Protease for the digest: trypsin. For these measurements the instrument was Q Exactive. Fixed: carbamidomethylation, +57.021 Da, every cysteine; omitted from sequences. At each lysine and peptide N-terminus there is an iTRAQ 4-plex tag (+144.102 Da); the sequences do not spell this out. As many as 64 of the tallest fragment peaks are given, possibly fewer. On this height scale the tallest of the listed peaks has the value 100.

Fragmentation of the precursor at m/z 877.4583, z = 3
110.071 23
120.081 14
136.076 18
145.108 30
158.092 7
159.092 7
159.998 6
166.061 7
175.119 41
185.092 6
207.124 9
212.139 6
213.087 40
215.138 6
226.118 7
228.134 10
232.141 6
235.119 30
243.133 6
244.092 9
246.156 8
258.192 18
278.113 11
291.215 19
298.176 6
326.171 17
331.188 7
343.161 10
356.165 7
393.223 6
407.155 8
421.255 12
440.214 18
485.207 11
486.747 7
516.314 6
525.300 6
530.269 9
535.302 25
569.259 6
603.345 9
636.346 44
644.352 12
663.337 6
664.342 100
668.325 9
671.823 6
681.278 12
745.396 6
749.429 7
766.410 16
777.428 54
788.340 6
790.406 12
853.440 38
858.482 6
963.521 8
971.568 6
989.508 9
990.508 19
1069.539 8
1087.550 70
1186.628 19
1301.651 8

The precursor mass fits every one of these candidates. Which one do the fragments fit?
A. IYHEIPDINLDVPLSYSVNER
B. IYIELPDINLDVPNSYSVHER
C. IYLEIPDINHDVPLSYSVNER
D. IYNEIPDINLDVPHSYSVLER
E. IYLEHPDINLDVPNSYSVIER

Option D.

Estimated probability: 0.99
Identified fragments: 175.12 is y1, 516.31 is y4, 603.35 is y5, 766.41 is y6, 853.44 is y7, 990.51 is y8, 1087.55 is y9, 1186.63 is y10, 1301.65 is y11, 258.19 is b1, 421.26 is b2, 535.30 is b3, 664.34 is b4, 777.43 is b5, 989.51 is b7, 158.09 is y1-NH3, 486.75 is y8-H2O^2, 1069.54 is y9-H2O, 636.35 is a4, 749.43 is a5, 185.09 is PD-CO internal, 207.12 is PH-CO internal, 213.09 is PD internal, 215.14 is EI-CO internal, 228.13 is IN internal, 235.12 is PH internal, 243.13 is EI internal, 244.09 is NE internal, 278.11 is YN internal, 326.17 is IPD internal, 343.16 is DIN internal, 407.16 is YNE internal, 440.21 is PDIN internal, 668.33 is PDINLD internal, 110.07 is imm. H, 136.08 is imm. Y, 145.11 is whole tag